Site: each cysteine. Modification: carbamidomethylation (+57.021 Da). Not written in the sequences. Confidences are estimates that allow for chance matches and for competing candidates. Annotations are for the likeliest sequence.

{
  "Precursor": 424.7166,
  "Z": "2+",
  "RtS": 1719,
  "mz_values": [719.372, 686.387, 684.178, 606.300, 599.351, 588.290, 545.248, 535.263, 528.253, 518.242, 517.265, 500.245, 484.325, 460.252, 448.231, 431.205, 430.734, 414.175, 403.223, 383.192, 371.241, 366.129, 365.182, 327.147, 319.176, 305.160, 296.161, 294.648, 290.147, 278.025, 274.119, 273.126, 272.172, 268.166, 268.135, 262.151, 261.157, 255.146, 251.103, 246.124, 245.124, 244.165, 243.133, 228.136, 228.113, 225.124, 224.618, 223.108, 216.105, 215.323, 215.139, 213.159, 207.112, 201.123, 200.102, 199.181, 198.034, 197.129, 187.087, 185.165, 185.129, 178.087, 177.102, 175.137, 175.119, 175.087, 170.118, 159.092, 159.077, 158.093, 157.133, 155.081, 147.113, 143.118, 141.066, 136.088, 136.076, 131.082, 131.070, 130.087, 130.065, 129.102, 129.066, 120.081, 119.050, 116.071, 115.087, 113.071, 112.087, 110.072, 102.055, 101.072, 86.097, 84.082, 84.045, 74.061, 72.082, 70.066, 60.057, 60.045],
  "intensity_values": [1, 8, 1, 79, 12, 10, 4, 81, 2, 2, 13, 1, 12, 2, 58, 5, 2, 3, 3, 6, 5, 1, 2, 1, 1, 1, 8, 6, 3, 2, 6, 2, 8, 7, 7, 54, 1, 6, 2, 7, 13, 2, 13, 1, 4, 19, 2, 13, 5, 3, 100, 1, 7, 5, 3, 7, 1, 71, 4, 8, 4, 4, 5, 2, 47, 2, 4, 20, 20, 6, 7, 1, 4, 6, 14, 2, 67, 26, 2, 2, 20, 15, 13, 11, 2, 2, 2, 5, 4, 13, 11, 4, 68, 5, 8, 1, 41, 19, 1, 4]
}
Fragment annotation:
  60.045 Imm-S
  84.045 Imm-E-H2O
  86.097 Imm-L/I
  102.055 a1
  112.087 Imm-R-NH3
  131.082 internal AS-CO
  141.066 internal AS-H2O
  157.133 internal LA-CO
  158.093 y1-NH3
  159.077 internal AS
  159.092 Imm-W
  175.119 y1
  185.129 internal LA
  215.139 a2
  225.124 b2-H2O
  243.133 b2
  245.124 y2-NH3
  246.124 internal SW-CO
  262.151 y2
  268.135 y4++
  274.119 internal SW
  294.648 y5-H2O++
  296.161 b3-H2O
  383.192 b4-H2O
  431.205 y3-NH3
  448.231 y3
  535.263 y4
  588.290 y5-H2O
  606.300 y5
Candidate: ELASWSR (99%)
Modifications: none
Molecular formula: C37H57N11O12
Calculated monoisotopic mass: 847.4188 Da
Bonds covered: 5 of 6
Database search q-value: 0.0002
Source protein: Nitroreductase domain-containing protein (FRAAL1586, Q0RQD4)
Residues: 172-178
Protein's organism: Frankia alni
Order not shown by the fragments: E1-L2

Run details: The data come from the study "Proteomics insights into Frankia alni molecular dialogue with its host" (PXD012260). Source species: Frankia alni ACN14a. Sample details: strain: ACN14a. Proteolytic enzyme: trypsin. The instrument was Q Exactive.